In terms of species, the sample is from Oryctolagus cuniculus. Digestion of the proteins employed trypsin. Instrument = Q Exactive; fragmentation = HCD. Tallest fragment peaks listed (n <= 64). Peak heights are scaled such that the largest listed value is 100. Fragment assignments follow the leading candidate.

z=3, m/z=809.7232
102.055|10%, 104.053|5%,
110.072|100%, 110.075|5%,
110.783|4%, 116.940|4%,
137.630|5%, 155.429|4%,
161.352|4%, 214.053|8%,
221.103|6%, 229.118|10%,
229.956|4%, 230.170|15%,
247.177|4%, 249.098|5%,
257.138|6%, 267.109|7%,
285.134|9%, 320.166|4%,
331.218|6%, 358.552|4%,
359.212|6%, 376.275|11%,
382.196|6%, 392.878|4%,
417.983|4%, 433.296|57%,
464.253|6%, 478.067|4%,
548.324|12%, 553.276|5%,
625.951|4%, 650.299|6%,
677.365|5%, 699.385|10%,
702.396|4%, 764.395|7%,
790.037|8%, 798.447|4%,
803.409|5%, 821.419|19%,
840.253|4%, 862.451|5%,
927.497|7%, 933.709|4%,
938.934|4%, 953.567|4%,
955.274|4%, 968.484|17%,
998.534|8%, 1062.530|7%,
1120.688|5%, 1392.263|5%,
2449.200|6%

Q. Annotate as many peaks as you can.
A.
- E immonium, 102.06
- M immonium, 104.05
- H immonium, 110.07
- int. VE, 229.12
- tag ion, 230.17
- int. EH-H2O, 249.10
- int. HF-CO, 257.14
- int. EH, 267.11
- int. HF, 285.13
- a1, 331.22
- b1, 359.21
- y1, 376.28
- y2, 433.30
- y3, 548.32
- y8^2, 553.28
- b4, 650.30
- y4, 677.37
- b5-CH4SO, 699.39
- y5, 764.40
- y6-H2O, 803.41
- y6, 821.42
- b6, 862.45
- b7-CH4SO, 927.50
- y7, 968.48
- b8-CH4SO, 998.53
- b8, 1062.53

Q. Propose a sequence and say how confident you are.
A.
1. (tmt)-EGM(ox)SIVEAMEHFGSEN(deam)GK(tmt) [99%]

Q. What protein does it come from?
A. Peptidyl-prolyl cis-trans isomerase A (PPIA, Q9TTC6), residues 134 to 151; number of other genes with the same peptide: 3.

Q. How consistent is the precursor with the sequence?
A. The calculated m/z is 809.7239, so the error is -0.9 ppm.

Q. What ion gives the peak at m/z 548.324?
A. At m/z 548.324 the ion is y3, which denotes the last 3 residues (NGK), charge 1+.